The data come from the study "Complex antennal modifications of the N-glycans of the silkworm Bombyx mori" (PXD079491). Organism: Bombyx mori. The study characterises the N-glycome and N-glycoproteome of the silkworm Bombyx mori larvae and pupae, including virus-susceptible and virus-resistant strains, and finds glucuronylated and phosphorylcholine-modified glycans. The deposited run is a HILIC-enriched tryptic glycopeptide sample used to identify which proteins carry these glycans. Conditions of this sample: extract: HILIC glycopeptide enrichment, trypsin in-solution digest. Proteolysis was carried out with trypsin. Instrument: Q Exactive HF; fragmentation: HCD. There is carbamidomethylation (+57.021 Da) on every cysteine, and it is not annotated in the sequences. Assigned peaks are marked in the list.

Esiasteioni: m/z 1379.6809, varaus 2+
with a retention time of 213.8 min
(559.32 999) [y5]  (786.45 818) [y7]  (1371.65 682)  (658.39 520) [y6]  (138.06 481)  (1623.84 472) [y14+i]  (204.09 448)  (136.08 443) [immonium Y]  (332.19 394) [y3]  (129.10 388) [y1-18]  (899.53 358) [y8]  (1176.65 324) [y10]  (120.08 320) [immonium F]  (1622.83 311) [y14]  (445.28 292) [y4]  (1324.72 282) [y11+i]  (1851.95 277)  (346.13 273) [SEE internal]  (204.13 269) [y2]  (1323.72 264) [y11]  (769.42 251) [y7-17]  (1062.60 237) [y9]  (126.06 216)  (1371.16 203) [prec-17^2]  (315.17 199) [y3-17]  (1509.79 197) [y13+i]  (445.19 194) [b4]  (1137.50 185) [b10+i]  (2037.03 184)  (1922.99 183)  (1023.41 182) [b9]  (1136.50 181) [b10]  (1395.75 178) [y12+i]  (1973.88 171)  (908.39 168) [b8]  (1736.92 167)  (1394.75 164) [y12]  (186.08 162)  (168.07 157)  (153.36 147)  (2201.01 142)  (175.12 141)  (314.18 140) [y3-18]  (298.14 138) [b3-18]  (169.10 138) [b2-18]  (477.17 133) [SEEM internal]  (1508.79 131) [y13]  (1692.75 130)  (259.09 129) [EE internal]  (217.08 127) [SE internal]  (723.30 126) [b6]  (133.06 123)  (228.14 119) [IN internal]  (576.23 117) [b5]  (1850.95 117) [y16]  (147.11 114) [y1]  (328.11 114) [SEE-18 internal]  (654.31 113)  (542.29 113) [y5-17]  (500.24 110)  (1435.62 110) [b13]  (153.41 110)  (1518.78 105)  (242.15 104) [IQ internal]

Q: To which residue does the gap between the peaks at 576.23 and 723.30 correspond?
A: The distance between the peaks is 147.07, which fits the residue mass of phenylalanine (F), 147.07.

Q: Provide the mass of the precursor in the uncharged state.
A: It comes to 2757.347 Da, via (m/z − 1.00728) × 2.

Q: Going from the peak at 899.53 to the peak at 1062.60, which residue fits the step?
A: Difference 163.07, in line with tyrosine (Y) (residue mass 163.06).

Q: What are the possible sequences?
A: VSEEMFNADINNAFNYIQVNLQGK
Confidence in the match: 99%

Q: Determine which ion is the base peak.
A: The m/z 559.32 peak is y5, meaning the last 5 residues (NLQGK), charge 1+.

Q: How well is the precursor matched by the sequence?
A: Theoretical m/z = 1379.6607, thus error = +14.6 ppm.

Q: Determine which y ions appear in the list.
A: y1, y2, y3, y4, y5, y6, y7, y8, y9, y10, y11, y12, y13, y14 and y16.

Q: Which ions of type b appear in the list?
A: b4, b5, b6, b8, b9, b10 and b13.